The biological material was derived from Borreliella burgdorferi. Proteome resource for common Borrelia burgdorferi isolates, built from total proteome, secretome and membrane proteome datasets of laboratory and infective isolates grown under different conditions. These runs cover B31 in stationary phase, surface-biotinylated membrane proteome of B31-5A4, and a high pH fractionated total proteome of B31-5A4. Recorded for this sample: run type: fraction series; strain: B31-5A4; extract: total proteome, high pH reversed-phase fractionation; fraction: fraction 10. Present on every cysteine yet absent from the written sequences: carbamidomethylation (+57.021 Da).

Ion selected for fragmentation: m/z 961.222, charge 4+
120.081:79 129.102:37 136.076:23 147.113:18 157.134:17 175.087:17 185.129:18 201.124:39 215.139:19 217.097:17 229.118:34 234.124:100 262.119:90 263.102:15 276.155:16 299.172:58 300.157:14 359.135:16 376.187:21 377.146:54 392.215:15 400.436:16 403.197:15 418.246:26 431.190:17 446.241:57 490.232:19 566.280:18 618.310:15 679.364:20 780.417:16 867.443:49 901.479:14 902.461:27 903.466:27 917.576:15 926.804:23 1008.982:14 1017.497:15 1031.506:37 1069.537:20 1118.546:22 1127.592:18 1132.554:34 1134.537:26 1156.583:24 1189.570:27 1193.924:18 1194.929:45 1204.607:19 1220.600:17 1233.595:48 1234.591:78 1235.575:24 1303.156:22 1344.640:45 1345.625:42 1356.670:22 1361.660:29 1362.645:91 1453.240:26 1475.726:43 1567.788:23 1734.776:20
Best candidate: no confident match
Observed mass: 3840.859 Da